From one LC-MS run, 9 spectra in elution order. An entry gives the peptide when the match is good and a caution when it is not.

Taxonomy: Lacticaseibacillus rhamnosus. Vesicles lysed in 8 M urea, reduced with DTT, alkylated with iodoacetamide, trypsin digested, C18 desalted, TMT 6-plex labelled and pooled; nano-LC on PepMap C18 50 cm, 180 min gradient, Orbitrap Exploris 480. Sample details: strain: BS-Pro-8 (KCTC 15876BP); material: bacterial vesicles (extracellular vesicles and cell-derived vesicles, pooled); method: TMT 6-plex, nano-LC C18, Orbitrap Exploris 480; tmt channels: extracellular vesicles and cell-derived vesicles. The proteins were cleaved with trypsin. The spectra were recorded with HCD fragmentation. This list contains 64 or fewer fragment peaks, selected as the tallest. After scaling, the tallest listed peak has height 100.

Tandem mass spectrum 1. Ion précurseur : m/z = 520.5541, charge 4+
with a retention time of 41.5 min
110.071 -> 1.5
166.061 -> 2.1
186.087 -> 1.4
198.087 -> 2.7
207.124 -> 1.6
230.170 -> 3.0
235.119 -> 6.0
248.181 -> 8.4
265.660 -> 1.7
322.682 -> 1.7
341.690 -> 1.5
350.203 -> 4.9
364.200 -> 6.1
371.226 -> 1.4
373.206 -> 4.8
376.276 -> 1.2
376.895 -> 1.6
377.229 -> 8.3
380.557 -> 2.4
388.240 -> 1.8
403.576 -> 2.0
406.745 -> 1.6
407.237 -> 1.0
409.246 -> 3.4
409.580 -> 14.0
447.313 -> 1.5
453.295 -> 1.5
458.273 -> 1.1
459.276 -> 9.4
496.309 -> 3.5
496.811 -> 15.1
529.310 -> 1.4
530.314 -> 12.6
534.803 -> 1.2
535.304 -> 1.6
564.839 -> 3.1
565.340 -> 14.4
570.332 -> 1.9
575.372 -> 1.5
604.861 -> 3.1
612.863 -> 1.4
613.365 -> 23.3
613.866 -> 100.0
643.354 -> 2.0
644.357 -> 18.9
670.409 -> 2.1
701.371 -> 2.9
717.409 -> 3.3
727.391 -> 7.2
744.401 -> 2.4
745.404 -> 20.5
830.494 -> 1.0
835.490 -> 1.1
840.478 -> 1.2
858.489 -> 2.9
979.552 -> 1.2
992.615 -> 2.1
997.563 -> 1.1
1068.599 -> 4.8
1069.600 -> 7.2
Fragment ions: no assignments
Best hit: no confident match

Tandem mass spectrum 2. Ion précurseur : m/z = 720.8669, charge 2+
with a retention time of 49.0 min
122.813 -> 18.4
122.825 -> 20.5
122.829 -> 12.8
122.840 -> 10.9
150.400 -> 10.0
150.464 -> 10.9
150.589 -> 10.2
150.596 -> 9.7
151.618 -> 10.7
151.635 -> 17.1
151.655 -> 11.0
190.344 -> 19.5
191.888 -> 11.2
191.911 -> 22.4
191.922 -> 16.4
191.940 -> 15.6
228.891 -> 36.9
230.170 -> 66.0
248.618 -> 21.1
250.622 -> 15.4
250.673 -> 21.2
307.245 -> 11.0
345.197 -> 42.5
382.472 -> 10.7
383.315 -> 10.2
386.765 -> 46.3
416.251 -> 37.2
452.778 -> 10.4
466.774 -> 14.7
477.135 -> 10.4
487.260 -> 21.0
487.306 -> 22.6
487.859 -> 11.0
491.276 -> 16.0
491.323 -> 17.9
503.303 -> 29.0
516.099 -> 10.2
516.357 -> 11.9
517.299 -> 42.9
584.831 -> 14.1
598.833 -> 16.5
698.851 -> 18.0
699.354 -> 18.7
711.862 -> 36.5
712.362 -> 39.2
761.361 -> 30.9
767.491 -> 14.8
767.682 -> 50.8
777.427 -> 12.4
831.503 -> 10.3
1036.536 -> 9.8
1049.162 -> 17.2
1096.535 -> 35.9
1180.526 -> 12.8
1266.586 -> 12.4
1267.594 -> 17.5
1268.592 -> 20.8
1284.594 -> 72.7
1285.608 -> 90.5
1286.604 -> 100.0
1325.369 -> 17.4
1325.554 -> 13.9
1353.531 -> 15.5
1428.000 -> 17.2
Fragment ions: no assignments
Best hit: not identified

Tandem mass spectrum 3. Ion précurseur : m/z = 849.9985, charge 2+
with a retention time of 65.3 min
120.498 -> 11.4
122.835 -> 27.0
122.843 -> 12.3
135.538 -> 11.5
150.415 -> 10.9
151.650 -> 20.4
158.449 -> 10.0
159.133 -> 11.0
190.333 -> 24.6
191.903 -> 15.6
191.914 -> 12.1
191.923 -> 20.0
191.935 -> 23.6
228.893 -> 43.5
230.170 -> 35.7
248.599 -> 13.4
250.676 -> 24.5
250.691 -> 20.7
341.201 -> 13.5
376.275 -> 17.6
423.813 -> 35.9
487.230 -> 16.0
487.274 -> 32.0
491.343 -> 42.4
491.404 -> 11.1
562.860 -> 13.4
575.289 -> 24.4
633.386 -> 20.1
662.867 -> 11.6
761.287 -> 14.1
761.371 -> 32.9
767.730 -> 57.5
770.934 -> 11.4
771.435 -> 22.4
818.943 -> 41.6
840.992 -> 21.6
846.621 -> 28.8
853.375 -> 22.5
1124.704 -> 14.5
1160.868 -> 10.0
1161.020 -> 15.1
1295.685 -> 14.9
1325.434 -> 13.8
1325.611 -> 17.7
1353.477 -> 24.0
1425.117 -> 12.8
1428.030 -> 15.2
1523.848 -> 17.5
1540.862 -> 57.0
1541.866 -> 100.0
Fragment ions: no assignments
Best hit: not identified

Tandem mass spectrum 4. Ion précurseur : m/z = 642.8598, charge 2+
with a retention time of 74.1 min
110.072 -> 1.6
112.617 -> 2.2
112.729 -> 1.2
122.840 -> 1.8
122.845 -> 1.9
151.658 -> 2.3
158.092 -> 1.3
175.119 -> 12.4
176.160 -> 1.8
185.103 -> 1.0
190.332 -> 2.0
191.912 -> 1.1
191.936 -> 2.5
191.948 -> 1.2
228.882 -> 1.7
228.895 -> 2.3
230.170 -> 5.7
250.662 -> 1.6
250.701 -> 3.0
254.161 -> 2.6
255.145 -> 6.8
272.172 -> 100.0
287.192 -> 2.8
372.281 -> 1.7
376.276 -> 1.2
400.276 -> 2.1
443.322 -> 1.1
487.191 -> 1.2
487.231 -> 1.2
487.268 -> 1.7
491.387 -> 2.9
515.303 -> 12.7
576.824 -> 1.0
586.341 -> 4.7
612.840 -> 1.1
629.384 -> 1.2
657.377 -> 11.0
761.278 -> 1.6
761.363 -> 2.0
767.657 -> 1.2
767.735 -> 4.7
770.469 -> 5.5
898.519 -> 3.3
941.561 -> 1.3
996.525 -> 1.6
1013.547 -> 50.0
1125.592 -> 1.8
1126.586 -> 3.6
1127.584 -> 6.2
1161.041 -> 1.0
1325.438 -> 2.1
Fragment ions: 272.172 y2; 1013.547 b8; 515.303 b3; 175.119 y1; 657.377 b5; 255.145 y2-17; 230.170 tag ion; 586.341 b4; 898.519 b7; 287.192 b1; 254.161 y2-18; 400.276 b2; 372.281 a2; 996.525 b8-17; 158.092 y1-17; 629.384 a5
Best hit: [+229.1629]-GLDAALQDPR
Estimated probability: 0.99
Calculated mass: 1283.7037 Da | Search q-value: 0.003 | Stretches of unproven order: L6-Q7

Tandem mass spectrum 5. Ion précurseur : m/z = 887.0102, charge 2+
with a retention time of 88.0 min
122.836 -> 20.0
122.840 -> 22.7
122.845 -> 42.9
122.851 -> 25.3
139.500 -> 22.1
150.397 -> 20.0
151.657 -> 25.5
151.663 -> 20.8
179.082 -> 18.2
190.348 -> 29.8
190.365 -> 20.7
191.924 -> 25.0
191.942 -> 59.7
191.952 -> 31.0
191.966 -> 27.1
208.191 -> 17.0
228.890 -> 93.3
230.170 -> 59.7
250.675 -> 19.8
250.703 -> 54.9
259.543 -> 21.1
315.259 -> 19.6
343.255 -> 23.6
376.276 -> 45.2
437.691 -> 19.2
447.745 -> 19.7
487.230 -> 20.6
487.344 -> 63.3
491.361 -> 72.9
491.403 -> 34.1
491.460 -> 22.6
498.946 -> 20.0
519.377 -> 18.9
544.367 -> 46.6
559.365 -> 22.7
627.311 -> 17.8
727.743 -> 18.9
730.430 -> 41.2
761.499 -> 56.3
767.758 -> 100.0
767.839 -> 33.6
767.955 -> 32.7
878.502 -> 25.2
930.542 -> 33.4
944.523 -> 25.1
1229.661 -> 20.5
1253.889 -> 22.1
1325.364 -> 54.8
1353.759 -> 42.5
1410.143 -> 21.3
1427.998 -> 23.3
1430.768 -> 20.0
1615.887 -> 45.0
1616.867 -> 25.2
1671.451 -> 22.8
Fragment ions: 230.170 tag ion; 544.367 y3; 376.276 y1; 730.430 y5; 930.542 y7; 878.502 p-17^2; 944.523 b7; 343.255 b1; 1229.661 b10; 1430.768 y12; 315.259 a1
Best hit: [+229.1629]-ISNGEITVGEPAK[+229.1629]
Estimated probability: 0.75

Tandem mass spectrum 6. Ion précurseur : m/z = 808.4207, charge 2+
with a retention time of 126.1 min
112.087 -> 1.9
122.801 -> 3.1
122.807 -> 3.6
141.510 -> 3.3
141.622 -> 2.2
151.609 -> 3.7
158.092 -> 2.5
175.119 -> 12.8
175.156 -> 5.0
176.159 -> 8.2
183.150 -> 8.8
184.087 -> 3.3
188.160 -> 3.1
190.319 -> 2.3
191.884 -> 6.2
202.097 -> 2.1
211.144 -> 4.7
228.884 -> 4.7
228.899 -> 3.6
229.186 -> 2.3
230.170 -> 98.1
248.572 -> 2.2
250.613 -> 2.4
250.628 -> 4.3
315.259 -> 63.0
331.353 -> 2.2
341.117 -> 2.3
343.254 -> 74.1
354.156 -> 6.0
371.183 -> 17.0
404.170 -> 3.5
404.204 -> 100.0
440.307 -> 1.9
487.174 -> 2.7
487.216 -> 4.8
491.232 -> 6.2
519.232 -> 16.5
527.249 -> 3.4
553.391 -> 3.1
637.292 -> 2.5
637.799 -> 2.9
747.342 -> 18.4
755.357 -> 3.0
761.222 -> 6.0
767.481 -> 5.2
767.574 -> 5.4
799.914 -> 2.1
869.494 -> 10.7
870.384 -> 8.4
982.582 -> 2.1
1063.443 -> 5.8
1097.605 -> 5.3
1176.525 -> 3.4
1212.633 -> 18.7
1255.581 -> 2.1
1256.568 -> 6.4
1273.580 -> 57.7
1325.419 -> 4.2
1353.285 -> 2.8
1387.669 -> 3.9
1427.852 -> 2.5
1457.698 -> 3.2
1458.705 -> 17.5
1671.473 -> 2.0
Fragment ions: no assignments
Best hit: unassigned

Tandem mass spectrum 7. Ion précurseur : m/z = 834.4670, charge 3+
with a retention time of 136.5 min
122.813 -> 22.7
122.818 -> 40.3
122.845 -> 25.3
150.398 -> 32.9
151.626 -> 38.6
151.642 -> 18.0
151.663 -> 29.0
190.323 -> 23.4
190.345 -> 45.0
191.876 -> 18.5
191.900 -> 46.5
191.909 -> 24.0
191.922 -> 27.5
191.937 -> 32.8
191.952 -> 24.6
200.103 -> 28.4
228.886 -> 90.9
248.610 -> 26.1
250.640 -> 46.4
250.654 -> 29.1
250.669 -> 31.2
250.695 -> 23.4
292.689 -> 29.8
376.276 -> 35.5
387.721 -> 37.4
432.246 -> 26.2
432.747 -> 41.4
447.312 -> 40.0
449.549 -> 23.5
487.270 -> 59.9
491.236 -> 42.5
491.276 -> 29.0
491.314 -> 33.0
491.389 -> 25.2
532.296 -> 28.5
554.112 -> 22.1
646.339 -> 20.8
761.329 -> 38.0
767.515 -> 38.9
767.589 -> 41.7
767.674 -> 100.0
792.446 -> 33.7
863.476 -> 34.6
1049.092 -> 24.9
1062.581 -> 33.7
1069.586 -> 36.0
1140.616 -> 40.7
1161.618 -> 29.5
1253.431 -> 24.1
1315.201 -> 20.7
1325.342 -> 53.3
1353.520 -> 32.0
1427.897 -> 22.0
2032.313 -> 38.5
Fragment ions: 1140.616 y8; 447.312 y2; 1069.586 y7; 376.276 y1; 863.476 b7; 1062.581 b9; 792.446 b6; 292.689 y3^2
Best hit: [+229.1629]-SGGFTLAQAVSLADLEQHAK[+229.1629]
Estimated probability: 0.90
Calculated mass: 2500.3691 Da | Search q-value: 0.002 | Protein's organism: Lacticaseibacillus rhamnosus | Stretches of unproven order: S1-L6, Q8-A9, V10-L12, D14-Q17

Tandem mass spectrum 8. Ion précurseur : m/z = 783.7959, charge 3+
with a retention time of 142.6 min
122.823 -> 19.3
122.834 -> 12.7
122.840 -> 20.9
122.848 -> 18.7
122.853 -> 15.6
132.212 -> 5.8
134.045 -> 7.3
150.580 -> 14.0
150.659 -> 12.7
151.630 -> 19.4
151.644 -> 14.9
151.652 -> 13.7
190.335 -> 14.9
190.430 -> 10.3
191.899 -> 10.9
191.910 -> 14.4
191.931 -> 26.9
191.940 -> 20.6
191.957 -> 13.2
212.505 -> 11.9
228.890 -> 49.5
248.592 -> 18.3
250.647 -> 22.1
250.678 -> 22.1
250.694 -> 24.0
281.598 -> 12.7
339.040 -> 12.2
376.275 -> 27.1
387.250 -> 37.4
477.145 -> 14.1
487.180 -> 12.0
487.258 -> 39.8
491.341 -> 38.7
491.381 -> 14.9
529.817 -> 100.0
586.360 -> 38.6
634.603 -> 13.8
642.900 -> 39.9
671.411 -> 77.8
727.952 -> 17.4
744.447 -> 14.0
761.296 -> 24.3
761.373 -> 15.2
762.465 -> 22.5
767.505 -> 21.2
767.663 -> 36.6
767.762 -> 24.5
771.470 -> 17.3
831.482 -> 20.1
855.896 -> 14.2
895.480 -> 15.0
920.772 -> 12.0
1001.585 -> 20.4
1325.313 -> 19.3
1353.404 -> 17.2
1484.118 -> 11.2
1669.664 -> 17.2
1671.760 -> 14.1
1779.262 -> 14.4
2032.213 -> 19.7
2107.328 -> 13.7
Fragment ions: 529.817 b6^2; 671.411 b9^2; 642.900 b8^2; 586.360 b7^2; 387.250 b3^2; 376.275 y1; 762.465 b11-18^2; 1001.585 y8-64; 831.482 y6-64; 727.952 b10^2; 771.470 b11^2; 895.480 y6; 744.447 y5-64
Best hit: [+229.1629]-K[+229.1629]ADLGDILGISGEVM[+15.9949]K[+229.1629]
Estimated probability: 0.95
Calculated mass: 2348.3594 Da | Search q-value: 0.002 | Protein's organism: Lacticaseibacillus rhamnosus | Stretches of unproven order: K1-D3, L4-D6, G12-M15

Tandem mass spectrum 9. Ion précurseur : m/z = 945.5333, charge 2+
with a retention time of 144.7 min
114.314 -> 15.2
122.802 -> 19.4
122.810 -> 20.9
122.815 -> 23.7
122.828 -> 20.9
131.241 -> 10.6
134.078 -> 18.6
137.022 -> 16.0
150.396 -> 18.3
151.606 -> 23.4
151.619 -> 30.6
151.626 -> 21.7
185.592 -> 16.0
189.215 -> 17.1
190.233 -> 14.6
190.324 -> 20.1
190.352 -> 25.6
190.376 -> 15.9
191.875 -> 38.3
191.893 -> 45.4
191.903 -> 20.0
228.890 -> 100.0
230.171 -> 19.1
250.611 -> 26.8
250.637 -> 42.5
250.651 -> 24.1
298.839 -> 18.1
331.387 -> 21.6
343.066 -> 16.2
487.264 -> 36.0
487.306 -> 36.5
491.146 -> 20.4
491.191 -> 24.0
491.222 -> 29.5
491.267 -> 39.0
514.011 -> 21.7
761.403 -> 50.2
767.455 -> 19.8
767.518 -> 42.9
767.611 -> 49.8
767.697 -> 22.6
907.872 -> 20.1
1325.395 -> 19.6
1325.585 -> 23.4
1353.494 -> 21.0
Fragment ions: no assignments
Best hit: unknown